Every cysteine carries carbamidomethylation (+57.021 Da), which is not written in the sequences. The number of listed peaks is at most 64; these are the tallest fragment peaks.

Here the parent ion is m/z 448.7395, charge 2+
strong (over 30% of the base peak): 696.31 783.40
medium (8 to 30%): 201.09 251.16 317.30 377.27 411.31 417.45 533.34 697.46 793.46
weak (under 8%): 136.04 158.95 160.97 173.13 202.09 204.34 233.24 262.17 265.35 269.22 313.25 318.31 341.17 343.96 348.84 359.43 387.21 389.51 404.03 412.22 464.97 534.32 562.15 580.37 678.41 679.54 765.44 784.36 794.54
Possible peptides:
1. ISYTDLGK (near certain)
Modifications: none; Chemical formula: C40H65N9O14; Theoretical neutral mass: 895.4651 Da; Mass error: -0.7 ppm; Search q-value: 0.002; Precursor neutral mass: 895.464 Da; Order not shown by the fragments: T4-D5, L6-K8
Marked peaks:
Imm-Y	136.04
a2	173.13
b2	201.09
y3	317.30
y6^2	348.84
y5	533.34
y5+i	534.32
b5-H2O	562.15
b5	580.37
y6-H2O	678.41
y6-H2O+i	679.54
y6	696.31
y6+i	697.46
y7-H2O	765.44
y7	783.40
y7+i	784.36

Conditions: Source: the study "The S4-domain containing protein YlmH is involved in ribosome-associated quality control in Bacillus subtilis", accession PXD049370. Organism: Bacillus subtilis subsp. subtilis str. 168. The sample: strain: 168; material: cells; medium: LB; extract: anti-FLAG affinity pull-down, in-gel tryptic digest. Peptides were generated by digestion with trypsin. Tandem mass spectra were obtained on Q Exactive Plus. Fragments were measured at unit resolution, so match them within 0.5 m/z.